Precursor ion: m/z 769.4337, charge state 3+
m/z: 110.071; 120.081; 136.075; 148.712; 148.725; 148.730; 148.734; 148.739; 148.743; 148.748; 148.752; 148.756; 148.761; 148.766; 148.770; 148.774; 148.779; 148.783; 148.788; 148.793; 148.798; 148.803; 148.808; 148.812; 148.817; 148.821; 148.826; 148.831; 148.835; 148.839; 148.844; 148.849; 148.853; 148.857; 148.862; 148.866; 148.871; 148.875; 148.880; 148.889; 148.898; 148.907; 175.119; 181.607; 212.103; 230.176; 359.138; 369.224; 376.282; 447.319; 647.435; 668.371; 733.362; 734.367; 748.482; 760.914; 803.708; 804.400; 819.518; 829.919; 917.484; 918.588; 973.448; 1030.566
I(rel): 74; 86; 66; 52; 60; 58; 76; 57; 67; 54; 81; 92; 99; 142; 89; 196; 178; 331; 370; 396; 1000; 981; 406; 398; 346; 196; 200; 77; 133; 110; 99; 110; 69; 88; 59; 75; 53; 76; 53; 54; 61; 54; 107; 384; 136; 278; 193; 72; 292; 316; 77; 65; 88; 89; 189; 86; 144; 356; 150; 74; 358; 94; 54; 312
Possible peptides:
  [TMT6plex]-GESTEALLPNM[Oxidation]VATSLAK[TMT6plex] 99%
Mods: a TMT 6/10/11-plex tag on the N-terminus, oxidation on M11 and a TMT 6/10/11-plex tag on K18
Bond coverage: 10 of 17
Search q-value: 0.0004
Protein match: Glycine--tRNA ligase beta subunit (glyS, P67031)
Residues: 124-141
Protein's organism: Escherichia coli
Precursor neutral mass: 2305.279 Da
Assignments: {"376.282": "y(1)", "447.319": "y(2)", "647.435": "y(4)", "733.362": "b(5)", "748.482": "y(5)", "804.400": "b(6)", "819.518": "y(6)", "917.484": "b(7)", "918.588": "y(7)", "1030.566": "b(8)"}

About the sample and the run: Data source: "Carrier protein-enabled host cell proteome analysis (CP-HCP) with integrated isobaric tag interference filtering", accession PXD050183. Taxonomy: Escherichia coli. The protease used was trypsin. Mass spectrometer Orbitrap Fusion, fragmentation HCD.